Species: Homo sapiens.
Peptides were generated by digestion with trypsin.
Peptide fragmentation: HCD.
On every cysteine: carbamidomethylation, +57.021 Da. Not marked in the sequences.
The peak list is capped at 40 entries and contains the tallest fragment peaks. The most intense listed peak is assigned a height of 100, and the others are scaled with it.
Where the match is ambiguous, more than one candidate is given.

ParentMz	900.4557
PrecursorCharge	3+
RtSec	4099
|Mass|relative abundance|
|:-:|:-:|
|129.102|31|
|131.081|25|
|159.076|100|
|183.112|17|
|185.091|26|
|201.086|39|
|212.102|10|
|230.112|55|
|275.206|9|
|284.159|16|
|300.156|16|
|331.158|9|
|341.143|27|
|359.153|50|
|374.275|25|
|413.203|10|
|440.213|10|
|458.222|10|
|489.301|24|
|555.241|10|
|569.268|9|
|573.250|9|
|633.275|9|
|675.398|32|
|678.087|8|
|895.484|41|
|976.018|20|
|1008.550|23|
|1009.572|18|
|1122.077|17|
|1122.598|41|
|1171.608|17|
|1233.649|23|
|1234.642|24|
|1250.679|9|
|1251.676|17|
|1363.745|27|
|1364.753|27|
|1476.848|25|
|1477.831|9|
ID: TGAEVDITGM[+15.9949]TMLLQNLGYSVDVKK
Est. probability: 55%
Lower-ranked matches: TGAEVDITGMTM[+15.9949]LLQNLGYSVDVKK, probability 45%
Same sequence; the site is what is uncertain.
Taxon: Homo sapiens
Fragment annotation (first sequence):
mz,ion
159.076,b2
230.112,b3
359.153,b4
895.484,y8
1122.598,y10
201.086,internal-AE
675.398,y6
129.102,y1-18
341.143,b4-18
1364.753,y12 13C
1363.745,y12
374.275,y3
1476.848,y13
131.081,a2
1234.642,y11-17 13C
489.301,y4
1233.649,y11-17
300.156,internal-AEV
440.213,b5-18
458.222,b5
555.241,b6-18
212.102,b3-18
331.158,a4
275.206,y2
1250.679,y11
573.250,b6